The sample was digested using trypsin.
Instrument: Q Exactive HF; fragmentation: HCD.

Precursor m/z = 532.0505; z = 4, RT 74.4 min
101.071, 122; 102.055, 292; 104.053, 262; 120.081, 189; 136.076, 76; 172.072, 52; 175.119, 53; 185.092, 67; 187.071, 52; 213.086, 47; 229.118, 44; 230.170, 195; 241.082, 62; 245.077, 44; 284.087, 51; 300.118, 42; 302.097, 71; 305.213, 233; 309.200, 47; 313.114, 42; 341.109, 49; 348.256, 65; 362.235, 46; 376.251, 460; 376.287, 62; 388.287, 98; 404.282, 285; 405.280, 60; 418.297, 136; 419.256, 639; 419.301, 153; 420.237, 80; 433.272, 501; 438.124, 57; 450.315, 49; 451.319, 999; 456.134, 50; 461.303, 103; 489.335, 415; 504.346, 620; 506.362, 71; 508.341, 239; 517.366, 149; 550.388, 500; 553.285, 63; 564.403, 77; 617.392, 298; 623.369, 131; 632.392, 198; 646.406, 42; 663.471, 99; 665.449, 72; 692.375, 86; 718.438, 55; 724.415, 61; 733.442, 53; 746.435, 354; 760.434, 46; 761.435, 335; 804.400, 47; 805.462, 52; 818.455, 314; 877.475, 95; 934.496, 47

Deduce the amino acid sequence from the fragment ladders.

The neutral mass is 2124.173 Da for the 4+ precursor at m/z 532.0505.

We read the y series from the C-terminus, starting from water plus a proton (19.018):
y1 451.319: +432.301 = K(+304.21)
y2 550.388: +99.069 = V
y3 663.471: +113.083 = L/I
Subtract the last y ion from the whole peptide (MH+): 1461.71 = a gap that this step does not resolve

Reading the b ions from the N-terminus, with a proton (1.007) as the start:
b1 376.251: +375.244 = A with the terminal +304.21
b2 489.335: +113.084 = L/I
b3 617.392: +128.057 = Q
b4 746.435: +129.043 = E
b5 877.475: +131.040 = M
b6 934.496: +57.021 = G

b 934.496 plus y 663.471 differs from the neutral mass plus two protons by 528.22 = a gap that this step does not resolve

What the steps support is (+304.21)-ALQEMG[528.22 Da]LVK(+304.21); they leave the rest open. Mass does not tell L from I, so L stands for either.

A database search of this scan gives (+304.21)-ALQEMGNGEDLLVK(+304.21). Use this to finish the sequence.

NGEDL weighs 528.218, for the gap of 528.22.
Whole peptide: calculated 2124.175 Da, measured 2124.173.

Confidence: 99%
Annotation:
mz,ion
101.07,immonium Q
102.06,immonium E
104.05,immonium M
284.09,int(GED-18)
302.10,int(GED)
305.21,whole tag
348.26,a1
376.25,b1
451.32,y1
489.34,b2
550.39,y2
617.39,b3
663.47,y3
718.44,a4
746.44,b4
877.48,b5
934.50,b6